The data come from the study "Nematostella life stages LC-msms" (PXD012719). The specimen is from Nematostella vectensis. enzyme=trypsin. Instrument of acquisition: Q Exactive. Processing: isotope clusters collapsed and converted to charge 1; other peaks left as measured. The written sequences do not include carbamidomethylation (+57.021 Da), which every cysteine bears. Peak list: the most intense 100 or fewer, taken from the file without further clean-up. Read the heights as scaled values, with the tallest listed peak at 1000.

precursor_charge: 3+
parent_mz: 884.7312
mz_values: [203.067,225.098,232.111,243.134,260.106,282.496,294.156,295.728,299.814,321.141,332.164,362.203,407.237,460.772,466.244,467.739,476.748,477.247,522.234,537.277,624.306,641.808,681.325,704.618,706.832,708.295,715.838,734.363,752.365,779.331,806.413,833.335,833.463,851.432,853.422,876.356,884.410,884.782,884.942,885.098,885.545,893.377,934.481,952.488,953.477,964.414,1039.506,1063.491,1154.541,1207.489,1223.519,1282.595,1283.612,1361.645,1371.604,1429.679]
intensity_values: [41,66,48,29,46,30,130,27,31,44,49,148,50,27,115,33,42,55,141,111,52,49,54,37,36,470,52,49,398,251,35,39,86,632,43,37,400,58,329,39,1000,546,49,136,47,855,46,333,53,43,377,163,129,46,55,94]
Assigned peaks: 203.067 is int. SD, 225.098 is b2, 232.111 is int. CV-CO, 260.106 is int. CV, 332.164 is b8-H2O 2+, 362.203 is y3, 466.244 is b5, 467.739 is b11-H2O 2+, 476.748 is b11 2+, 522.234 is y4, 537.277 is b6, 624.306 is b7, 641.808 is b14 2+, 681.325 is b8, 706.832 is b15-NH3 2+, 708.295 is y6, 734.363 is b9-H2O, 752.365 is b9, 779.331 is y7, 851.432 is b10, 876.356 is y8-NH3, 893.377 is y8, 934.481 is b11-H2O, 952.488 is b11, 964.414 is y9, 1039.506 is b12, 1063.491 is y10, 1154.541 is b13, 1223.519 is y11, 1282.595 is b14, 1429.679 is b15
Candidate: HSLGAASGAVTSDQFCVANAGECSQK - 99%
Chemical formula: C107H170N34O41S2 | Calculated mass: 2651.1704 Da | Mass error: +0.5 ppm | Intensity explained: 66% | Backbone bonds with an ion: 19 of 25 | Species: Nematostella vectensis | Precursor neutral mass: 2651.172 Da | Order not fixed by the main ion series: H1-S2, L3-A5, G21-E22, S24-K26